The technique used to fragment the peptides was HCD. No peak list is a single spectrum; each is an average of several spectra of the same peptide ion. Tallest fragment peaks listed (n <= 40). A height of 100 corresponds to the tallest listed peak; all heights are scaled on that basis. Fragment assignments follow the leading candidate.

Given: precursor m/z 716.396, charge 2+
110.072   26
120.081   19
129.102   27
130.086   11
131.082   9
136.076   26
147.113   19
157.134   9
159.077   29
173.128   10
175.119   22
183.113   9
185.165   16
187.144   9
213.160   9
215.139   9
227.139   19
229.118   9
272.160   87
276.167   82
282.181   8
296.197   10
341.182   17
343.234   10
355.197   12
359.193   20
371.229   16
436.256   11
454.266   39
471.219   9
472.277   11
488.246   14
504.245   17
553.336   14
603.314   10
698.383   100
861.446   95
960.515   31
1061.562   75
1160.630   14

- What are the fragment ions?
  175.12 (y1 +R), 276.17 (y2 +T), 488.25 (y4 +PD), 698.38 (y6 +PL), 861.45 (y7 +Y), 960.52 (y8 +V), 1061.56 (y9 +T), 1160.63 (y10 +V), 159.08 (b2 +SA), 272.16 (b3 +L), 371.23 (b4 +V), 472.28 (b5 +T), 471.22 (y4-NH3), 341.18 (y6-NH3++), 454.27 (b5-H2O), 553.34 (b6-H2O), 131.08 (a2), 343.23 (a4), 185.17 (internal-LV-CO), 213.16 (internal-LV), 136.08 (Y immonium)

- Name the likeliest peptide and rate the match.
  1) SALVTVYPLPDTR	0.99

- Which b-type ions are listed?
  b2, b3, b4 and b5.

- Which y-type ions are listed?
  y1, y2, y4, y6, y7, y8, y9 and y10.

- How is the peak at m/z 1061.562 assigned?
  m/z 1061.562 is identified as y9, representing the last 9 residues (TVYPLPDTR), charge 1+.